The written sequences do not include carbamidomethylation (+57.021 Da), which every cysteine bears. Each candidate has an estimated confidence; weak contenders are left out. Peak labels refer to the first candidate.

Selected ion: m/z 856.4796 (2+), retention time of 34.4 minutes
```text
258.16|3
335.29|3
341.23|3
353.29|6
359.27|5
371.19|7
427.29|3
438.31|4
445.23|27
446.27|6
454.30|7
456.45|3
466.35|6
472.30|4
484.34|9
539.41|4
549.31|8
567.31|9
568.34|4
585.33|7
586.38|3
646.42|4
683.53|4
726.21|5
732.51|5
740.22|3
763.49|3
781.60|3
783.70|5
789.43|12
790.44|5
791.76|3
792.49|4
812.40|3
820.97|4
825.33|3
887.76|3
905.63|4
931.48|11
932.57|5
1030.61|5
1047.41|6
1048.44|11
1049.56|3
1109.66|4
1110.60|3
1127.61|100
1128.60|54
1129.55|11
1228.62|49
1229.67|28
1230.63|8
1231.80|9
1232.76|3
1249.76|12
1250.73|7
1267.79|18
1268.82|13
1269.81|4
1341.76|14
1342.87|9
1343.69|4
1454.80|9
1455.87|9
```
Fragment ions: b2 258.16, b3-H2O 353.29, b3 371.19, y4 445.23, y4 M+1 446.27, a4 456.45, b4-H2O 466.35, b4 484.34, b5-H2O 567.31, b5 585.33, b5 M+1 586.38, y7 732.51, b7-H2O 763.49, b7 781.60, y8 789.43, y8 M+1 790.44, b9-H2O 905.63, y10 931.48, y10 M+1 932.57, y11 1030.61, y12-H2O 1109.66, y12 1127.61, y12 M+1 1128.60, y13 1228.62, y13 M+1 1229.67, b13-H2O 1249.76, b13 1267.79, b13 M+1 1268.82, y14 1341.76, y14 M+1 1342.87, y15 1454.80, y15 M+1 1455.87
Interpretation: EKLITPVAAGSTVPSNK
Confidence in the match: 99%
Modifications: none; Chemical formula: C75H130N20O25; Calculated mass: 1710.9516 Da; Precursor error: -4.1 ppm; Explained intensity: 74%; From protein: L-lactate dehydrogenase B chain (LDHB, P00337); Position in protein: 6-22; Taxon: Gallus gallus; Stretches of unproven order: E1-K2, S11-V13, P14-K17

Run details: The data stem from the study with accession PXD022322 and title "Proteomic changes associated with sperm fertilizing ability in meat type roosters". The sample is from Gallus gallus. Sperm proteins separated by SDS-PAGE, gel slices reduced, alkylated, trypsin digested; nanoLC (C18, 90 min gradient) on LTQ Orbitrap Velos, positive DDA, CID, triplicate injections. Conditions of this sample: material: spermatozoa. Digestion: trypsin. MS/MS acquired on LTQ Orbitrap Velos. Low-resolution MS/MS; allow 0.5 m/z on fragment masses.